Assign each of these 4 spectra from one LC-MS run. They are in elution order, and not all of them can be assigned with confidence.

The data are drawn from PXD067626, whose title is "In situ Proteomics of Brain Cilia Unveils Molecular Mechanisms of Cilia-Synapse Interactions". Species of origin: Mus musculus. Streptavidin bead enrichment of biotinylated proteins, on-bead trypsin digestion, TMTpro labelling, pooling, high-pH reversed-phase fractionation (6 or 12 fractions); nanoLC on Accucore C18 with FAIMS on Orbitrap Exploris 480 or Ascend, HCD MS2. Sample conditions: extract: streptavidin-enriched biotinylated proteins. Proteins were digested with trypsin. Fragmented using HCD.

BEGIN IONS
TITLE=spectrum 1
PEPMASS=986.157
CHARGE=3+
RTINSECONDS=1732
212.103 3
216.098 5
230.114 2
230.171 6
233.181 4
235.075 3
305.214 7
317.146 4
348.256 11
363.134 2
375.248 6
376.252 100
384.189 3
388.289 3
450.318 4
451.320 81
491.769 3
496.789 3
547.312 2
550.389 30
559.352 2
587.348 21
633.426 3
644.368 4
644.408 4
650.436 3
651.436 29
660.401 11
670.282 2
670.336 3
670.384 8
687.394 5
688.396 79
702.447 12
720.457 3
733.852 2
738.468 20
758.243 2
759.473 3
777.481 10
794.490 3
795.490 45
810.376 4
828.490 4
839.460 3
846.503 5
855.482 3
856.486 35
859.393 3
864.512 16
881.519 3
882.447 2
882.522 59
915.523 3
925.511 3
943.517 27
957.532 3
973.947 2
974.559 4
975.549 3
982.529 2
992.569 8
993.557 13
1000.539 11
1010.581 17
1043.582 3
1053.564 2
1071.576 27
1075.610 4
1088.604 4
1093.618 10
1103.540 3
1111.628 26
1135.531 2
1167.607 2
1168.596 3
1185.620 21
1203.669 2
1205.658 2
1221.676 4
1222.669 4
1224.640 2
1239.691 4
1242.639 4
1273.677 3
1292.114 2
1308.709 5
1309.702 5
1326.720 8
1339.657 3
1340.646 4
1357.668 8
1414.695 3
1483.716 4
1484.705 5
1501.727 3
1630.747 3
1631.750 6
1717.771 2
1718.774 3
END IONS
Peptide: unknown

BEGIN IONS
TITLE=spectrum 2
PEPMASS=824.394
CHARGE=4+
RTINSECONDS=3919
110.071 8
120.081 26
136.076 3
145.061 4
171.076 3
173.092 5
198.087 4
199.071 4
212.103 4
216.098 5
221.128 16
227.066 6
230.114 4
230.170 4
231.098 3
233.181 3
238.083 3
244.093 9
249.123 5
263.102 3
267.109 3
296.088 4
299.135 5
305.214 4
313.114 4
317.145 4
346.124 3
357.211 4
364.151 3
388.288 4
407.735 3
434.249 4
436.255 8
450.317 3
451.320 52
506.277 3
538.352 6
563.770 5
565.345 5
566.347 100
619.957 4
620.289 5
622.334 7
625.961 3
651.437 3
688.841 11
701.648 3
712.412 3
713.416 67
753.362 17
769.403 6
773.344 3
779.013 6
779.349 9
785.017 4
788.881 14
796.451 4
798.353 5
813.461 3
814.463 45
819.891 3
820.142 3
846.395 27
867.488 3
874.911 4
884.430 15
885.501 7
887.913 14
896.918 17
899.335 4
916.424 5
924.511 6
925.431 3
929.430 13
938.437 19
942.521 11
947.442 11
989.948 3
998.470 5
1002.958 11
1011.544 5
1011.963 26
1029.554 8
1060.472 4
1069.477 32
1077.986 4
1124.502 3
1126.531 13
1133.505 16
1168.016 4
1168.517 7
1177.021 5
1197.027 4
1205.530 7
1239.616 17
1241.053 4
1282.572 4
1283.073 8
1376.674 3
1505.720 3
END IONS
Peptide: (+304.21)-MWFDNQIHEADTTEDQSGATFDK(+304.21) (firm, 99%)
Explained intensity: 84%; Backbone bonds with an ion: 22 of 22; Species: Mus musculus
Peak assignments: 451.320 is y1+, 566.347 is y2+, 713.416 is y3+, 357.211 is y3++, 814.463 is y4+, 407.735 is y4++, 885.501 is y5+, 942.521 is y6+, 1029.554 is y7+, 436.255 is b1+, 622.334 is b2+, 769.403 is b3+, 884.430 is b4+, 998.470 is b5+, 1126.531 is b6+, 1239.616 is b7+, 1376.674 is b8+, 688.841 is b8++, 1505.720 is b9+, 753.362 is b9++, 788.881 is b10++, 846.395 is b11++, 896.918 is b12++, 947.442 is b13++, 1011.963 is b14++, 1069.477 is b15++, 1133.505 is b16++, 1177.021 is b17++, 1205.530 is b18++, 1241.053 is b19++, 796.451 is y4-H2O+, 867.488 is y5-H2O+, 434.249 is y5-H2O++, 924.511 is y6-H2O+, 1011.544 is y7-H2O+, 506.277 is y7-H2O++, 887.913 is b12-H2O++, 938.437 is b13-H2O++, 1002.958 is b14-H2O++, 1060.472 is b15-H2O++, 1124.502 is b16-H2O++, 1168.016 is b17-H2O++, 1168.517 is b17-NH3++, 1197.027 is b18-NH3++, 1282.572 is b20-H2O++, 1283.073 is b20-NH3++, 819.891 is prec-H2O++++, 820.142 is prec-NH3++++, 145.061 is internal-SG, 173.092 is internal-AT, 198.087 is internal-QS-H2O, 212.103 is internal-GAT-H2O, 216.098 is internal-QS, 221.128 is internal-TF-CO, 230.114 is internal-GAT, 231.098 is internal-TE, 244.093 is internal-DQ, 249.123 is internal-TF, 263.102 is internal-FD, 267.109 is internal-HE, 317.145 is internal-SGAT, 346.124 is internal-TED, 364.151 is internal-TFD, 110.071 is immonium H, 120.081 is immonium F, 305.214 is cleaved tag

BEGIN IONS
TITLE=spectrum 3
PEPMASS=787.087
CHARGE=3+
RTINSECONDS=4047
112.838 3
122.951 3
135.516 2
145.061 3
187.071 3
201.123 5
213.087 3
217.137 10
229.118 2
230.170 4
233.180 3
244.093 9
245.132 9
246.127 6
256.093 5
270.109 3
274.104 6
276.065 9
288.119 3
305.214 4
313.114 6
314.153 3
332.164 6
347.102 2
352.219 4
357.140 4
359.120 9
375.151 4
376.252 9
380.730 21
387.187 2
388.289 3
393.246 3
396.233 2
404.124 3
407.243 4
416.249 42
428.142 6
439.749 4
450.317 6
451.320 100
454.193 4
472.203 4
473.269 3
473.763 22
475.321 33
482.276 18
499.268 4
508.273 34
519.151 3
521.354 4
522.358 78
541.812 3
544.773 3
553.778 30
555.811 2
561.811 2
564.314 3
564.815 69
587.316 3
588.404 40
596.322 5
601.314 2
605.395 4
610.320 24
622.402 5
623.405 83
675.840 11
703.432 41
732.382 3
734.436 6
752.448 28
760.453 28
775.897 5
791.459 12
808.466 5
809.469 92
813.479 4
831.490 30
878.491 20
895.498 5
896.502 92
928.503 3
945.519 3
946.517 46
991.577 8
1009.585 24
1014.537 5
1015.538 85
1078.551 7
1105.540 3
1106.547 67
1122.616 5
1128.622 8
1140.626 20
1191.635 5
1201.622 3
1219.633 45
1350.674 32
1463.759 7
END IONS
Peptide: (+304.21)-AVLDGADC(+57.02)IMLSGETAK(+304.21) (firm, 99%)
Explained intensity: 68%; Backbone bonds with an ion: 16 of 16
Peak assignments: 451.320 is y1+, 522.358 is y2+, 623.405 is y3+, 752.448 is y4+, 809.469 is y5+, 896.502 is y6+, 1009.585 is y7+, 1140.626 is y8+, 376.252 is b1+, 475.321 is b2+, 588.404 is b3+, 703.432 is b4+, 760.453 is b5+, 831.490 is b6+, 946.517 is b7+, 1106.547 is b8+, 1219.633 is b9+, 1350.674 is b10+, 1463.759 is b11+, 605.395 is y3-H2O+, 734.436 is y4-H2O+, 791.459 is y5-H2O+, 396.233 is y5-H2O++, 878.491 is y6-H2O+, 439.749 is y6-H2O++, 991.577 is y7-H2O+, 1122.616 is y8-H2O+, 561.811 is y8-H2O++, 813.479 is b6-H2O+, 928.503 is b7-H2O+, 1201.622 is b9-H2O+, 1078.551 is a8+, 1191.635 is a9+, 145.061 is internal-SG, 187.071 is internal-AD, 201.123 is internal-LS, 217.137 is internal-IM-CO, 229.118 is internal-LD, 244.093 is internal-DGA, 245.132 is internal-IM, 256.093 is internal-SGE-H2O, 270.109 is internal-GET-H2O, 274.104 is internal-SGE, 276.065 is internal-DC(+57.02), 288.119 is internal-GET, 314.153 is internal-MLS-H2O, 332.164 is internal-MLS, 347.102 is internal-ADC(+57.02), 359.120 is internal-DGAD, 375.151 is internal-SGET, 387.187 is internal-LSGE, 404.124 is internal-GADC(+57.02), 305.214 is cleaved tag

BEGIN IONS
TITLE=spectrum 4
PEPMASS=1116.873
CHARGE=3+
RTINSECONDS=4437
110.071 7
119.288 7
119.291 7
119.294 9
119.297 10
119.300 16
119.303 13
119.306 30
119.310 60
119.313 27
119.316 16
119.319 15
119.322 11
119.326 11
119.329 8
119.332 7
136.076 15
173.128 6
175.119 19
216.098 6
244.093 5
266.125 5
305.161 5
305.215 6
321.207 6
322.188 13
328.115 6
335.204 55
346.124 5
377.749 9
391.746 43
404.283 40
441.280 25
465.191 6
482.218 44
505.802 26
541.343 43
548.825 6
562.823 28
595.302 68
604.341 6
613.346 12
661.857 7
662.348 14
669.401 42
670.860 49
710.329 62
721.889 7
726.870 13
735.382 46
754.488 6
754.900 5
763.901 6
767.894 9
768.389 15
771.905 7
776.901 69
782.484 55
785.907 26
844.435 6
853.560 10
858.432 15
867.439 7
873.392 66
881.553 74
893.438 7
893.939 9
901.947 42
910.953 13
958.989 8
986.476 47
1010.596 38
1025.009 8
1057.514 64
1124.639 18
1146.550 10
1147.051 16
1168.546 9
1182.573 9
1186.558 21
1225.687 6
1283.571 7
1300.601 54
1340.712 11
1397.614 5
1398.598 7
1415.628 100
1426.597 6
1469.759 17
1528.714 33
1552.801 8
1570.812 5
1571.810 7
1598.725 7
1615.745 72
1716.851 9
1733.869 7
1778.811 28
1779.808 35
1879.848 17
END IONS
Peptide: (+304.21)-VHQLVENTDETYSIDNEALYDIC(+57.02)FR (firm, 99%)
Explained intensity: 83%; Backbone bonds with an ion: 24 of 24; Species: Mus musculus
Peak assignments: 175.119 is y1+, 322.188 is y2+, 482.218 is y3+, 595.302 is y4+, 710.329 is y5+, 873.392 is y6+, 986.476 is y7+, 1057.514 is y8+, 1186.558 is y9+, 1300.601 is y10+, 1415.628 is y11+, 1528.714 is y12+, 1615.745 is y13+, 1778.811 is y14+, 1879.848 is y15+, 404.283 is b1+, 541.343 is b2+, 669.401 is b3+, 335.204 is b3++, 782.484 is b4+, 391.746 is b4++, 881.553 is b5+, 441.280 is b5++, 1010.596 is b6+, 505.802 is b6++, 1124.639 is b7+, 562.823 is b7++, 1225.687 is b8+, 613.346 is b8++, 1340.712 is b9+, 670.860 is b9++, 1469.759 is b10+, 735.382 is b10++, 1570.812 is b11+, 785.907 is b11++, 1733.869 is b12+, 867.439 is b12++, 910.953 is b13++, 1025.009 is b15++, 1146.550 is b17++, 305.161 is y2-NH3+, 465.191 is y3-NH3+, 1168.546 is y9-H2O+, 1283.571 is y10-NH3+, 1397.614 is y11-H2O+, 1398.598 is y11-NH3+, 1598.725 is y13-NH3+, 604.341 is b8-H2O++, 661.857 is b9-H2O++, 662.348 is b9-NH3++, 726.870 is b10-NH3++, 1552.801 is b11-H2O+, 776.901 is b11-H2O++, 1716.851 is b12-NH3+, 858.432 is b12-H2O++, 901.947 is b13-H2O++, 958.989 is b14-NH3++, 754.488 is a4+, 853.560 is a5+, 216.098 is internal-NT, 244.093 is internal-EN, 266.125 is internal-HQ, 328.115 is internal-TDE-H2O, 346.124 is internal-TDE, 110.071 is immonium H, 136.076 is immonium Y, 305.215 is cleaved tag, 1147.051 is b17++ M+1, 1571.810 is b11+ M+1, 1779.808 is y14+ M+1